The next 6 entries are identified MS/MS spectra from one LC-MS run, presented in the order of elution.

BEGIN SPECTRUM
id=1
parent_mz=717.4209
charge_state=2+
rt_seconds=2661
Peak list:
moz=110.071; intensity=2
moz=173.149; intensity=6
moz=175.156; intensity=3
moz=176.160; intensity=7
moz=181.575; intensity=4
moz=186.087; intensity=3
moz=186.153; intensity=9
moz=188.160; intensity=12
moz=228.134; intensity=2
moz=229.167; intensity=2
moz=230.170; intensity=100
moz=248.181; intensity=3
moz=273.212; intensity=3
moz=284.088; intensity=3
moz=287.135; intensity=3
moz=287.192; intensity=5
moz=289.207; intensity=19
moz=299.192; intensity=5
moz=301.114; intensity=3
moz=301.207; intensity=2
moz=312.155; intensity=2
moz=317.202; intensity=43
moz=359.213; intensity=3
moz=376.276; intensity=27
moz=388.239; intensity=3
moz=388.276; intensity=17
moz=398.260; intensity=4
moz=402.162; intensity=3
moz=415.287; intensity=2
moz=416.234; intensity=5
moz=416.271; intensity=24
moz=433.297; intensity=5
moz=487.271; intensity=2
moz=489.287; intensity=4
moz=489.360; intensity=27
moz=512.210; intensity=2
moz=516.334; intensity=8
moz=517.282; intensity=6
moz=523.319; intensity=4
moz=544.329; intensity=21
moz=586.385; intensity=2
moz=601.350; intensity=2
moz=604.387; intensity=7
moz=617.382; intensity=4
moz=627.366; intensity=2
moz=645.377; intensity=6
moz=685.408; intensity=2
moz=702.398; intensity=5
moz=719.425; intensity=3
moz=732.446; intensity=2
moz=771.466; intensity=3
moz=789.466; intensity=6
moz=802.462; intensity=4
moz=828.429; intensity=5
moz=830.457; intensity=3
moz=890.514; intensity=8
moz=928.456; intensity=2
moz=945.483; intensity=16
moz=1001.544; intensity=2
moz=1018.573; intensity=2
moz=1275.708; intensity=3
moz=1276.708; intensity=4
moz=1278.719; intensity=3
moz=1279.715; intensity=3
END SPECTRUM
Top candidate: [TMT6plex]-SVQTGQDLK[TMT6plex] - firm
Modified residues: a TMT 6/10/11-plex tag on the N-terminus and a TMT 6/10/11-plex tag on K9
Molecular formula: C56[13C]8H110N14[15N]2O20
Calculated monoisotopic mass: 1432.8291 Da
Measured neutral mass: 1432.827 Da
Residues the ladder does not order: none
Annotation:
186.087: GQ internal
228.134: VQ internal
230.170: intact tag
287.135: QTG internal
289.207: a1
301.114: GQD internal
317.202: b1
376.276: y1
388.276: a2
398.260: b2-H2O
402.162: TGQD internal
416.271: b2
489.360: y2
516.334: a3
544.329: b3
604.387: y3
617.382: a4
627.366: b4-H2O
645.377: b4
702.398: b5
732.446: y4
789.466: y5
802.462: a6
830.457: b6
890.514: y6
928.456: b7-NH3
945.483: b7
1001.544: y7-NH3
1018.573: y7

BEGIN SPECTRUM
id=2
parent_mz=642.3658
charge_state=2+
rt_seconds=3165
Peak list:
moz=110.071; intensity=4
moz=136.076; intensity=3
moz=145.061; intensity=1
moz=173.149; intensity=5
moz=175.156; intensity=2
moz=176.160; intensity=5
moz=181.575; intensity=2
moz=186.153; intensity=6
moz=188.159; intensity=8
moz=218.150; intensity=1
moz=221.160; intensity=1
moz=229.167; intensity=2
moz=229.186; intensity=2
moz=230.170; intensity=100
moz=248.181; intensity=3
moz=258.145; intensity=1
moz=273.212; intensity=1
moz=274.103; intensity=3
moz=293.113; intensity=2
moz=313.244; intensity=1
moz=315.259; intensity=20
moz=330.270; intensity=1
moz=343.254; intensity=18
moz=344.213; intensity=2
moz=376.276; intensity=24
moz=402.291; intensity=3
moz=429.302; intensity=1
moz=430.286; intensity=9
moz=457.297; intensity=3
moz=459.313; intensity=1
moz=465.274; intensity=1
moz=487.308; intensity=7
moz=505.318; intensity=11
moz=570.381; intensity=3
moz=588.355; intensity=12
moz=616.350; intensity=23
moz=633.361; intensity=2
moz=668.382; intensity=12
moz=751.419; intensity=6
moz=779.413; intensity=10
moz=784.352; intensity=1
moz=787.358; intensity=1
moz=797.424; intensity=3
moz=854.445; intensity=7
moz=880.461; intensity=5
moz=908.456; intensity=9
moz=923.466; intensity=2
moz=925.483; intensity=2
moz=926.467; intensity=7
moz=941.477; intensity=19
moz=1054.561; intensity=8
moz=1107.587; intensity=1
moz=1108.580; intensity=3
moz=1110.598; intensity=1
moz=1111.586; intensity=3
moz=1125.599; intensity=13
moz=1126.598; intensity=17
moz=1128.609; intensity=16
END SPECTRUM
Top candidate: [TMT6plex]-LSGEYEK[TMT6plex] - firm
Modified residues: a TMT 6/10/11-plex tag on the N-terminus and a TMT 6/10/11-plex tag on K7
Molecular formula: C52[13C]8H96N10[15N]2O18
Calculated monoisotopic mass: 1282.7175 Da
Measured neutral mass: 1282.717 Da
Residues the ladder does not order: none
Annotation:
136.076: Y immonium
145.061: SG internal
230.170: intact tag
274.103: SGE internal
293.113: EY internal
315.259: a1
343.254: b1
376.276: y1
402.291: a2
430.286: b2
459.313: a3
487.308: b3
505.318: y2
588.355: a4
616.350: b4
633.361: parent-H2O^2
668.382: y3
751.419: a5
779.413: b5
797.424: y4
854.445: y5
880.461: a6
908.456: b6
923.466: y6-H2O
941.477: y6

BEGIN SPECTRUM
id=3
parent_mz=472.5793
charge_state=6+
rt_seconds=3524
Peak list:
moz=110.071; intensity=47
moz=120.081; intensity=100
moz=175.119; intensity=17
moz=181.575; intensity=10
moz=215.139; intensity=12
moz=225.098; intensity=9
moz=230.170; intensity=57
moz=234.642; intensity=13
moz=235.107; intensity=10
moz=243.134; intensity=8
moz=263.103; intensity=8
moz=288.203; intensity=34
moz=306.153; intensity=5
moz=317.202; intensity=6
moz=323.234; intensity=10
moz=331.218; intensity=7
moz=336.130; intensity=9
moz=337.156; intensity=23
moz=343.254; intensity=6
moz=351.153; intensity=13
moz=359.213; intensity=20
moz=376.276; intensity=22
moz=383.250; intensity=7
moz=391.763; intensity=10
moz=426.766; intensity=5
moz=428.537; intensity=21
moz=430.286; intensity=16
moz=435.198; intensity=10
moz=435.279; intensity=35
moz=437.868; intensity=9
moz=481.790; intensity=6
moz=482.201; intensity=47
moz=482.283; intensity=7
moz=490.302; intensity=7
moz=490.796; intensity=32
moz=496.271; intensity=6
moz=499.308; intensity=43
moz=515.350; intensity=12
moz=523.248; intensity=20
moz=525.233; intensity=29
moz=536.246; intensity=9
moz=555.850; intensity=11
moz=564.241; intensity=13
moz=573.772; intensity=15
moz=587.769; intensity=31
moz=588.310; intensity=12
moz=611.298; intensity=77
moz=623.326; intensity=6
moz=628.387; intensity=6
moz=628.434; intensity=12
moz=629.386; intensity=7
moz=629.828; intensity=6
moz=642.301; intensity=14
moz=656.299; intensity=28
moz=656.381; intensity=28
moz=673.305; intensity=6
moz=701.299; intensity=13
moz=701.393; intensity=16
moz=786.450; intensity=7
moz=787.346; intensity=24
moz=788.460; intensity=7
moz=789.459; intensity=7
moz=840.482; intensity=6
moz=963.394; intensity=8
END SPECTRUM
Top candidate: [TMT6plex]-EHDYRDEHFDFIQSHIRK[TMT6plex] - firm
Modified residues: a TMT 6/10/11-plex tag on the N-terminus and a TMT 6/10/11-plex tag on K18
Molecular formula: C121[13C]8H190N34[15N]2O36
Calculated monoisotopic mass: 2829.4353 Da
Measured neutral mass: 2829.432 Da
Residues the ladder does not order: Y4-D6, F9-D10, I16-R17
Annotation:
110.071: H immonium
120.081: F immonium
225.098: SH internal
230.170: intact tag
235.107: FD-CO internal
263.103: FD internal
306.153: b3^2
323.234: y3^2
331.218: a1
359.213: b1
376.276: y1
383.250: y4-NH3^2
391.763: y4^2
426.766: y5-NH3^2
435.198: DYR internal
435.279: y5^2
437.868: b8^3
490.302: y6-H2O^2
490.796: y6-NH3^2
496.271: b2
499.308: y6^2
515.350: y2-NH3
523.248: b6^2
525.233: b10^3
555.850: y7^2
564.241: YRDE internal
587.769: b7^2
611.298: b3
628.434: y3-NH3
629.386: y8^2
656.299: b8^2
787.346: b10^2

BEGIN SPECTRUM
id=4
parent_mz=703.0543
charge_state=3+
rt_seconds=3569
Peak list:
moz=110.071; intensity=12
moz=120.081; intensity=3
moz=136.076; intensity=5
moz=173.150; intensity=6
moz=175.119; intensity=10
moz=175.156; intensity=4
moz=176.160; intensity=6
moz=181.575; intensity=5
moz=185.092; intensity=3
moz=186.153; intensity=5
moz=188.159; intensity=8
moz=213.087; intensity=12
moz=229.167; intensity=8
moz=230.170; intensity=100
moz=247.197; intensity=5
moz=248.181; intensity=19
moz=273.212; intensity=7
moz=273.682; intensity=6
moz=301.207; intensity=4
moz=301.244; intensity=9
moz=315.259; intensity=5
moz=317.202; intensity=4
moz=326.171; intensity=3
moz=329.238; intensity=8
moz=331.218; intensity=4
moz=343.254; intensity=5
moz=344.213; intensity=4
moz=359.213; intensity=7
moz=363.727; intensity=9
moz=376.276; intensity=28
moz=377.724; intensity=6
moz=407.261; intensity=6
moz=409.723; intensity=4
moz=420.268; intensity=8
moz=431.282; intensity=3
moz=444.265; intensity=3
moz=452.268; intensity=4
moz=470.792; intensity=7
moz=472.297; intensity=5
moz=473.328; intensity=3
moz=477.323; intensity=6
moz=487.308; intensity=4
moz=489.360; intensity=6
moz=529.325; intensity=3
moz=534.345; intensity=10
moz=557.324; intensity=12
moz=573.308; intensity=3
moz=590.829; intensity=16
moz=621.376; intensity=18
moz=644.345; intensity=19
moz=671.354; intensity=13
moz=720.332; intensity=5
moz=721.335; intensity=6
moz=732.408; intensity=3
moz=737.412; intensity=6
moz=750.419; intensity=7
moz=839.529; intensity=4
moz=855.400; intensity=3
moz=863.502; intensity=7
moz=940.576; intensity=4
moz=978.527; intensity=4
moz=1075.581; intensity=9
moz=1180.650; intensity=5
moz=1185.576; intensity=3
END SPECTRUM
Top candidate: [TMT6plex]-SRTPM[Oxidation]ITPDLESGTK[TMT6plex] - firm
Modified residues: a TMT 6/10/11-plex tag on the N-terminus, oxidation on M5 and a TMT 6/10/11-plex tag on K15
Molecular formula: C84[13C]8H157N21[15N]2O30S
Calculated monoisotopic mass: 2106.1397 Da
Measured neutral mass: 2106.141 Da
Residues the ladder does not order: R2-M5, I6-T7
Annotation:
230.170: intact tag
317.202: b1
326.171: PDL internal
376.276: y1
409.723: b5^2
477.323: y2
534.345: y3
557.324: b3-NH3
621.376: y4
732.408: y5-H2O
750.419: y5
863.502: y6
978.527: y7
1075.581: y8
1180.650: b9-CH4SO

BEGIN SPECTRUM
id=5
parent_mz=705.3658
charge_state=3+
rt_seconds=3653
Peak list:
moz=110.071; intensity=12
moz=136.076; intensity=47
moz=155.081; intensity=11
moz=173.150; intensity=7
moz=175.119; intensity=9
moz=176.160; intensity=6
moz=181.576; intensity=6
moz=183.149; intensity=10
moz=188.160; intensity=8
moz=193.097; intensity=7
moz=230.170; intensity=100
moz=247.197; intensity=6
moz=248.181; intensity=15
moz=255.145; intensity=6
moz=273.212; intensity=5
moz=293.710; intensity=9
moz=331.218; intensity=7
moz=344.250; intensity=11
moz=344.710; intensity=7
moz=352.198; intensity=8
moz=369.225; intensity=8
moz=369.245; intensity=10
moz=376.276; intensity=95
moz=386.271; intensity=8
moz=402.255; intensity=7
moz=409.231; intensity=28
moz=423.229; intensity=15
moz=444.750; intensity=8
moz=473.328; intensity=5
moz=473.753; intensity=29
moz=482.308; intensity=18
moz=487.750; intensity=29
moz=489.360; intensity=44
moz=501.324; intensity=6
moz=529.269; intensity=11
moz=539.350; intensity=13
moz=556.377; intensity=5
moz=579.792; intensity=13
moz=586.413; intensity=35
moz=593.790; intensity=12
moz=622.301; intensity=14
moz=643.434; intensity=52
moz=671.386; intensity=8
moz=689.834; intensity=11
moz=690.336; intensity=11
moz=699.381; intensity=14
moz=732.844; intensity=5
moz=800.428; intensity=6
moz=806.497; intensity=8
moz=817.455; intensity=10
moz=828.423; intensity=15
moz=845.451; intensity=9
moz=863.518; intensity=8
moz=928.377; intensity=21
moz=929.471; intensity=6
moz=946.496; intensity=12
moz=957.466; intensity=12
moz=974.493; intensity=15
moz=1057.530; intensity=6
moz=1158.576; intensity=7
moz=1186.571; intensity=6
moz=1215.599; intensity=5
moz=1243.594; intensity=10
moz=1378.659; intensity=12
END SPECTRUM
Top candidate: [TMT6plex]-RLGC[Carbamidomethyl]EEM[Oxidation]EGYGPLK[TMT6plex] with an M+1 precursor - good
Modified residues: a TMT 6/10/11-plex tag on the N-terminus, carbamidomethylation on C4, oxidation on M7 and a TMT 6/10/11-plex tag on K14
Molecular formula: C85[13C]8H151N21[15N]2O28S2
Calculated monoisotopic mass: 2112.0749 Da
Measured neutral mass: 2113.076 Da (M+1 peak)
Residues the ladder does not order: L2-G3, C4-E5, M7-E8
Annotation:
136.076: Y immonium
155.081: GP internal
230.170: intact tag
293.710: y3^2
376.276: y1
386.271: b1
423.229: b5^2
487.750: b6^2
489.360: y2
539.350: b3-NH3
556.377: b3
586.413: y3
643.434: y4
690.336: y10-H2O^2
699.381: b4-NH3
806.497: y5
817.455: a5
828.423: b5-NH3
845.451: b5
863.518: y6
946.496: a6
957.466: b6-NH3
974.493: b6
1057.530: b7-CH4SO
1186.571: b8-CH4SO
1243.594: b9-CH4SO

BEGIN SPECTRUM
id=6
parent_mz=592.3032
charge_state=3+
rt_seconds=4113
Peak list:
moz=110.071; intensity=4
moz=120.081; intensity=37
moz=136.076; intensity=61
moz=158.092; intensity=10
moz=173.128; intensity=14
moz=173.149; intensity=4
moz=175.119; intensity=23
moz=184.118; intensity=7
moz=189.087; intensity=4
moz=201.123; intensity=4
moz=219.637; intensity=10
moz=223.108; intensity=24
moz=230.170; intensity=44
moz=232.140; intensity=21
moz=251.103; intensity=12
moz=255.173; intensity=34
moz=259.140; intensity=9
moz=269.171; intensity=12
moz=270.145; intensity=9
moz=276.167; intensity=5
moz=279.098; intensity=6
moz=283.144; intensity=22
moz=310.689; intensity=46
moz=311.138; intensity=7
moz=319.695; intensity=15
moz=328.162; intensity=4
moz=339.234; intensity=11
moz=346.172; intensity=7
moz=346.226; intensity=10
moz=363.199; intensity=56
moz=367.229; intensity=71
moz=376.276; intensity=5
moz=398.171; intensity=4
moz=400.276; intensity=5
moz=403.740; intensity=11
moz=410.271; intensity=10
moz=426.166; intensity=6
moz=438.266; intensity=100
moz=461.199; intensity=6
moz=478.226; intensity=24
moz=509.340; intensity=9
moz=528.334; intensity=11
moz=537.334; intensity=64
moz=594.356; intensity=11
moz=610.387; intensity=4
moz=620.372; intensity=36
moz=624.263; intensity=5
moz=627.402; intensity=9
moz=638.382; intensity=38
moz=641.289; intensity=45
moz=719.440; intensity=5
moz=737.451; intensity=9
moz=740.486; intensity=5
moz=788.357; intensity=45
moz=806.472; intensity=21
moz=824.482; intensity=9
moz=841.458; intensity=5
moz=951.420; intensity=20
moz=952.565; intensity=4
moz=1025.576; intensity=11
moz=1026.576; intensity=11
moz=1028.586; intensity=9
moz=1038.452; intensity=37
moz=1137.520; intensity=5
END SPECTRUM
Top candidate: [TMT6plex]-HAVTVSYFYDSTR - firm
Modified residues: a TMT 6/10/11-plex tag on the N-terminus
Molecular formula: C78[13C]4H120N19[15N]O24
Calculated monoisotopic mass: 1773.8889 Da
Measured neutral mass: 1773.888 Da
Residues the ladder does not order: none
Annotation:
110.071: H immonium
120.081: F immonium
136.076: Y immonium
158.092: y1-NH3
173.128: VT-CO internal
175.119: y1
184.118: b1^2
189.087: ST internal
201.123: VT internal
219.637: b2^2
223.108: SY-CO internal
230.170: intact tag
251.103: SY internal
259.140: y2-NH3
269.171: b3^2
276.167: y2
279.098: YD internal
283.144: YF-CO internal
310.689: b4-H2O^2
311.138: YF internal
319.695: b4^2
339.234: a1
346.172: y3-NH3
363.199: y3
367.229: b1
398.171: SYF internal
403.740: b6-H2O^2
410.271: a2
426.166: FYD internal
438.266: b2
461.199: y4-NH3
478.226: y4
509.340: a3
537.334: b3
610.387: a4
620.372: b4-H2O
624.263: y5-NH3
638.382: b4
641.289: y5
719.440: b5-H2O
737.451: b5
788.357: y6
806.472: b6-H2O
824.482: b6
951.420: y7
1038.452: y8
1137.520: y9
Apparently also in the isolation window: [TMT6plex]-GIQVLPDGR, 2+, precursor 592.35. Ions: y2 232.140, b2 400.276, b3 528.334, b4 627.402, b5 740.486, b7 952.565

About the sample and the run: Origin (species): Mus musculus. The protease here was trypsin. Instrument: Orbitrap Eclipse; fragmentation: HCD.